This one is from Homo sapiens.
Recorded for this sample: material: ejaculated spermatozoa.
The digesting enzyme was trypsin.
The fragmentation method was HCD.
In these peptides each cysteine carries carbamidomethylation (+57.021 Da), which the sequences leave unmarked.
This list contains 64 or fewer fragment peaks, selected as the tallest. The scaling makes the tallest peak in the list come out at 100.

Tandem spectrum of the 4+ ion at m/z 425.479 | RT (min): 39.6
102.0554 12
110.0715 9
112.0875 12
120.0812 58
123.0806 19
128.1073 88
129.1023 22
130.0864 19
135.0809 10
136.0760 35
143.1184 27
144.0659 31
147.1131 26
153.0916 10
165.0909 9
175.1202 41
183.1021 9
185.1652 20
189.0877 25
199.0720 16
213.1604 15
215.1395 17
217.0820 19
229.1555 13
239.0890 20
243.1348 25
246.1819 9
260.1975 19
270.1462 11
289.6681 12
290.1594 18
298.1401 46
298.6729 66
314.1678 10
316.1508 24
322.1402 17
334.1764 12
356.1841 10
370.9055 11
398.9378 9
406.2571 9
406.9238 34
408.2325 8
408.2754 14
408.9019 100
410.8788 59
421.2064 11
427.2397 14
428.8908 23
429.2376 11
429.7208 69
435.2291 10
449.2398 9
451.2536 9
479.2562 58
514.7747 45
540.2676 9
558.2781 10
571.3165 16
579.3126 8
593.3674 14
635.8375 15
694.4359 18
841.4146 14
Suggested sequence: DTVLELAVFDQHRR [0.99]
Monoisotopic mass: 1697.8849 Da
Intensity explained: 48%
Protein match: Nuclear pore membrane glycoprotein 210-like (NUP210L, Q5VU65)
Protein positions: 795-808
Taxon: Homo sapiens
Annotation:
102.0554 12 E immonium
110.0715 9 H immonium
112.0875 12 R-NH3 immonium
120.0812 58 F immonium
123.0806 19 unknown
128.1073 88 unknown
129.1023 22 unknown
130.0864 19 unknown
135.0809 10 unknown
136.0760 35 unknown
143.1184 27 unknown
144.0659 31 unknown
147.1131 26 unknown
153.0916 10 unknown
165.0909 9 unknown
175.1202 41 y1
183.1021 9 unknown
185.1652 20 internal-VL-CO
189.0877 25 a2
199.0720 16 b2-H2O
213.1604 15 internal-VL
215.1395 17 internal-LE-CO
217.0820 19 b2
229.1555 13 unknown
239.0890 20 unknown
243.1348 25 internal-LE
246.1819 9 unknown
260.1975 19 unknown
270.1462 11 unknown
289.6681 12 unknown
290.1594 18 y4-NH3++
298.1401 46 b3-H2O
298.6729 66 y4++
314.1678 10 unknown
316.1508 24 b3
322.1402 17 unknown
334.1764 12 unknown
356.1841 10 y5++
370.9055 11 unknown
398.9378 9 unknown
406.2571 9 unknown
406.9238 34 unknown
408.2325 8 unknown
408.2754 14 unknown
408.9019 100 unknown
410.8788 59 unknown
421.2064 11 y6-NH3++
427.2397 14 unknown
428.8908 23 unknown
429.2376 11 b4
429.7208 69 y6++
435.2291 10 unknown
449.2398 9 unknown
451.2536 9 y3-NH3
479.2562 58 y7++
514.7747 45 y8++
540.2676 9 b5-H2O
558.2781 10 b5
571.3165 16 y9++
579.3126 8 y4-NH3
593.3674 14 unknown
635.8375 15 y10++
694.4359 18 unknown
841.4146 14 y6-NH3